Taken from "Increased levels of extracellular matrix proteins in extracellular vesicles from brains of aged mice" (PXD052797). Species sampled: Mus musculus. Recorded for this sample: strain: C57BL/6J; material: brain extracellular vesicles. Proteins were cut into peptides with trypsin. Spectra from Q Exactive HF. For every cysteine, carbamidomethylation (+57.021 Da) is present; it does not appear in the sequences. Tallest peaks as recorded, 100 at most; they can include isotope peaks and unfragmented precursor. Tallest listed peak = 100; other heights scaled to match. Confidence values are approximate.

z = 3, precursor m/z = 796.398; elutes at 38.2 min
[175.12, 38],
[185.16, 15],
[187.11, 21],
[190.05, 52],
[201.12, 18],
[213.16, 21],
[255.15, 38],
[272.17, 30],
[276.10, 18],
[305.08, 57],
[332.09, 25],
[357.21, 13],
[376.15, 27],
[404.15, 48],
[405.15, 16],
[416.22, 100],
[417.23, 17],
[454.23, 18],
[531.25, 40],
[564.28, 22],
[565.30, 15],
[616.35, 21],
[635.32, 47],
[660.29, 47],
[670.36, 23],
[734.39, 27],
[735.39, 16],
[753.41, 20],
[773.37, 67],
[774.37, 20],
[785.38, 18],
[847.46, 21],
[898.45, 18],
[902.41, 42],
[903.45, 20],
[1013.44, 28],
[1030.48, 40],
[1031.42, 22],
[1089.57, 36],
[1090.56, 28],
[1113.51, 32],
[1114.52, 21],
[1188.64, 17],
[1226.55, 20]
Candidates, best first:
1. LKDLEEGIQALM(ox)QELEDGSPR [0.90]
Modified residues: oxidation on M12
Monoisotopic mass: 2386.1686 Da
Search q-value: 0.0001
Neutral mass: 2386.172 Da
Order taken from the database: L1-D3, L4-M12, G18-S19
Annotation: 175.12: y(1); 255.15: y(2)-NH3; 272.17: y(2); 276.10: internal M(ox)Q; 357.21: b(3); 416.22: y(4); 417.23: y(4) isotope; 531.25: y(5); 660.29: y(6); 670.36: b(12)-H2O 2+; 734.39: b(13)-H2O 2+; 773.37: y(7); 774.37: y(7) isotope; 902.41: y(8); 1013.44: y(9)-NH3; 1030.48: y(9); 1113.51: y(10)-CH4SO; 1114.52: y(10)-CH4SO isotope